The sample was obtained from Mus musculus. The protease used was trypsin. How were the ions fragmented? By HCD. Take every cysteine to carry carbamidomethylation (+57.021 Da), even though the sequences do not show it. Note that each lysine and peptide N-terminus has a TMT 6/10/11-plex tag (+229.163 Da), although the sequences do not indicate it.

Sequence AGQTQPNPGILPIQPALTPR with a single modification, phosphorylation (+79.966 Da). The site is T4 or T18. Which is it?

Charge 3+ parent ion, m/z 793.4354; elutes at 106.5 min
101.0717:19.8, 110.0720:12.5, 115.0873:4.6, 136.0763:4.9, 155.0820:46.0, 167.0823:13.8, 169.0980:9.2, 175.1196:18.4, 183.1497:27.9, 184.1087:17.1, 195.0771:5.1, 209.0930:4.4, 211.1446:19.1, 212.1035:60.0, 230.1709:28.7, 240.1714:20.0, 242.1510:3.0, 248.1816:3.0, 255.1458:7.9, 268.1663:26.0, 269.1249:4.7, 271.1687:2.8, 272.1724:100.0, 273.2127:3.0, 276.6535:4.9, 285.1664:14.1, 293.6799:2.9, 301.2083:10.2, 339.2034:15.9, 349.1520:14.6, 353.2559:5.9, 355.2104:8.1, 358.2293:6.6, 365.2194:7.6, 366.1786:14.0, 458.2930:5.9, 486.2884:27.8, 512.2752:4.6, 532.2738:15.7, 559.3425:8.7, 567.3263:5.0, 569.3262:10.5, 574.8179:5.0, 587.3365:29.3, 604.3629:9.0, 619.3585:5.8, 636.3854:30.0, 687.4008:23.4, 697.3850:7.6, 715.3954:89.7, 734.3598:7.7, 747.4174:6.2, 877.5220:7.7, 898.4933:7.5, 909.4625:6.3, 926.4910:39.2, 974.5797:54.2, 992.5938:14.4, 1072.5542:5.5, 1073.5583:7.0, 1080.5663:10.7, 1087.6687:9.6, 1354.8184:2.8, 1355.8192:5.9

The fragment evidence, b4 at 587.3365, b5 at 715.3954 and b7 at 926.4910, agrees with T18 but not with T4. The peptide is AGQTQPNPGILPIQPALT[+79.9663]PR, with the modification on T18.

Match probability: 99%
Annotated peaks: 272.1724 y2, 715.3954 b5, 212.1035 PN internal, 974.5797 y9-H3PO4, 155.0820 PG internal, 926.4910 b7, 636.3854 y6-H3PO4, 587.3365 b4, 230.1709 intact tag, 183.1497 LP-CO internal, 486.2884 b3, 268.1663 PGI internal, 687.4008 a5, 101.0717 immonium Q, 211.1446 LP internal, 175.1196 y1, 184.1087 PN-CO internal, 339.2034 PIQ internal, 366.1786 PNPG internal, 1080.5663 b9, 569.3262 b4-H2O, 301.2083 b1, 1087.6687 y10-H3PO4, 169.0980 PA internal, 559.3425 a4, 355.2104 y3-H3PO4, 255.1458 y2-NH3, 877.5220 y8-H3PO4, 734.3598 y6, 697.3850 b5-H2O, 898.4933 a7, 1073.5583 y9 M+1, 358.2293 b2, 909.4625 b7-NH3, 458.2930 a3, 1072.5542 y9, 269.1249 NPG internal, 273.2127 a1, 242.1510 IQ internal, 1354.8184 y13-H3PO4